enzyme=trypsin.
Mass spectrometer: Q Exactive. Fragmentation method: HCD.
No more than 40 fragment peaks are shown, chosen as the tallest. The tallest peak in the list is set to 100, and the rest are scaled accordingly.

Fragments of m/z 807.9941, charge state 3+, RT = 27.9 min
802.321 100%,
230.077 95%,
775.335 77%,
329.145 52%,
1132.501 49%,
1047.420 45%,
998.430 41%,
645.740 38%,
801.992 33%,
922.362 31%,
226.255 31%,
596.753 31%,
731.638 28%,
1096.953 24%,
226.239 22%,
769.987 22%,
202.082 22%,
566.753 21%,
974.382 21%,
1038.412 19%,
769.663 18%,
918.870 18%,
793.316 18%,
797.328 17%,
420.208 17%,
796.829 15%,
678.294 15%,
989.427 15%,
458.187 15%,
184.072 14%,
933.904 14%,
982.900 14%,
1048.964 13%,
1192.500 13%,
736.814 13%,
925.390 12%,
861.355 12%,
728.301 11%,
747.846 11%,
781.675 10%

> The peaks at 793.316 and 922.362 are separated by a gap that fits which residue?
The residue matching the gap of 129.046 is glutamate (E), residue mass 129.043.

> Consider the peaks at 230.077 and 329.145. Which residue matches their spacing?
Here the gap is 99.068, a match for valine (V) with its residue mass of 99.068.

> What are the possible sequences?
NDVEQDEHRS[Phospho]PIEDEEGSEK (confident, 99%)

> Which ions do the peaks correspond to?
420.208: y4
678.294: y6
793.316: y7
922.362: y8
1132.501: y10
566.753: y10²⁺
728.301: y12²⁺
796.829: y13²⁺
861.355: y14²⁺
918.870: y15²⁺
982.900: y16²⁺
1047.420: y17²⁺
1096.953: y18²⁺
731.638: y18³⁺
230.077: b2
329.145: b3
458.187: b4
645.740: b10²⁺
747.846: y13-H3PO4²⁺
933.904: y16-H3PO4²⁺
974.382: y16-NH3²⁺
998.430: y17-H3PO4²⁺
1038.412: y17-H2O²⁺
1192.500: b10-H3PO4
596.753: b10-H3PO4²⁺
202.082: a2
775.335: p-H3PO4³⁺
801.992: p-H2O³⁺
802.321: p-NH3³⁺
797.328: y13²⁺ M+1